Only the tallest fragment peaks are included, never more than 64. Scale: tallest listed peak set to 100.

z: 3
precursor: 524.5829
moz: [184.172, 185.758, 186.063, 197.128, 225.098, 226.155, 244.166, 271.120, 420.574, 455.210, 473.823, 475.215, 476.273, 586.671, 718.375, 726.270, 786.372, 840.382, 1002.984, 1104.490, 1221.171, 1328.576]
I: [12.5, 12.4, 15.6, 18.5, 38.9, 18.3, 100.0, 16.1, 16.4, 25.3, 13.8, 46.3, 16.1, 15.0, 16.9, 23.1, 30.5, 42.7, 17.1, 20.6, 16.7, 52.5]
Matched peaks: 244.166 y2 +PK, 718.375 y6, 225.098 b2 +SH, 726.270 b6, 1328.576 b11, 226.155 y2-H2O, 786.372 prec++
Hits:
  SHEENEKPVYDPK - 90%
Modifications: none | Chemical formula: C68H102N18O25 | Theoretical neutral mass: 1570.7264 Da | Precursor error: +0.3 ppm | Matched intensity: 48% | Bond coverage: 4 of 12 | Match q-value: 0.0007 | Observed mass: 1570.727 Da | Order not fixed by the main ion series: S1-H2, E3-E6, P8-D11, P12-K13

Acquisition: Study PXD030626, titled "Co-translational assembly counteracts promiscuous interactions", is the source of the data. The sample is from Saccharomyces cerevisiae. The sample: material: affinity pull-down eluate. Proteolysis: trypsin. The spectra were recorded on Orbitrap Fusion Lumos. The software merged each recognised isotope cluster into one peak at charge 1.